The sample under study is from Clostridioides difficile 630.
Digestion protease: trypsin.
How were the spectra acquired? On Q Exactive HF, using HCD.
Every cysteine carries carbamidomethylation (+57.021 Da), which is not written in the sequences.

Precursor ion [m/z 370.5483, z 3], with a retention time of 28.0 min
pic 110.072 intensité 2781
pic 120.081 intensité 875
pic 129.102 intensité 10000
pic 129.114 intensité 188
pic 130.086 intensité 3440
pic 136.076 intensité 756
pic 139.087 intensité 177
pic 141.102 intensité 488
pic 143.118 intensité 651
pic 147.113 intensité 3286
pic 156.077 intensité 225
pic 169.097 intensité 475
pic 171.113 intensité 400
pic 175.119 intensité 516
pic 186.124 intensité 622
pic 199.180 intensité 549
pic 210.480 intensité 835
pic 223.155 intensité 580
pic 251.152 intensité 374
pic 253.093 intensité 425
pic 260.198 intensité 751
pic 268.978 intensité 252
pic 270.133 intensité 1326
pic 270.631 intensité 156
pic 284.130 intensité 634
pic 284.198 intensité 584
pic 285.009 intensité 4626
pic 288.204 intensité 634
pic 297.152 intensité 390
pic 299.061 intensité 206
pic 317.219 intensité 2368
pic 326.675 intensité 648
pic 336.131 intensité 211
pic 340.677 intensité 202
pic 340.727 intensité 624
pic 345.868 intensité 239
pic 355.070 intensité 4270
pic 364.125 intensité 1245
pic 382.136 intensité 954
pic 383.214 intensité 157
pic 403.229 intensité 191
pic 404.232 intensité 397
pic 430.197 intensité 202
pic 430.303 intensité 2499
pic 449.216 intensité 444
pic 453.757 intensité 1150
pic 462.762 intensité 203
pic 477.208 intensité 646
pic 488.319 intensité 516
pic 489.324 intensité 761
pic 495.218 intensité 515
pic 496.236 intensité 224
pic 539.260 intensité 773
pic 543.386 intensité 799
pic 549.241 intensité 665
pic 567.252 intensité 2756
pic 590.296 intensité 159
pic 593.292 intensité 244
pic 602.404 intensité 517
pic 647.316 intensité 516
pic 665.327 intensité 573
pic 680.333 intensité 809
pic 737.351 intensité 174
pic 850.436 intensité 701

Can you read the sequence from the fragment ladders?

The 3+ precursor ion, m/z 370.5483, has neutral mass 1108.623 Da.

y ladder, read from the C-terminal end, beginning with water plus a proton (19.018):
y1 147.113: +128.095 = K
y2 260.198: +113.085 = L/I
y3 317.219: +57.021 = G
y4 430.303: +113.084 = L/I
y5 543.386: +113.083 = L/I
Between the last y ion and the whole peptide (MH+): 566.24 = a gap, left open

b series read N-terminus first; origin at a proton (1.007):
b2 186.124: +185.117 = a gap (could be G + K, in either order)
b4 430.197: +244.073 = a gap (could be D + E, or M(+15.99) + P, in either order)
b5 567.252: +137.055 = H
b6 680.333: +113.081 = L/I
b8 850.436: +170.103 = a gap (could be A + V, or G + L/I, in either order)
From the last b ion to the whole peptide (MH+, less water): 241.18 = a gap (could be K + L/I, in either order)

Reading, N- to C-terminus: [185.117][244.073]HLLGLK (unresolved stretches are given as masses). Each L may be isoleucine.

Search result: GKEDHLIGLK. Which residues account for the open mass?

The gap of 185.117 is GK, calculated 185.116.
The gap of 244.073 is ED, calculated 244.070.
The peptide's calculated mass is 1108.624 Da.

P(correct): 99%
Fragment ions: imm H (110.072), y1-H2O (129.102), y1-NH3 (130.086), y1 (147.113), b2-NH3 (169.097), b2 (186.124), y2 (260.198), b5²⁺ (284.130), LIG internal (284.198), b3-H2O (297.152), y3 (317.219), y6²⁺ (340.727), EDH-H2O internal (364.125), EDH internal (382.136), b4 (430.197), y4 (430.303), y8-H2O²⁺ (453.757), y8²⁺ (462.762), EDHL internal (495.218), a5 (539.260), y5 (543.386), b5-H2O (549.241), b5 (567.252), b6 (680.333), b8 (850.436)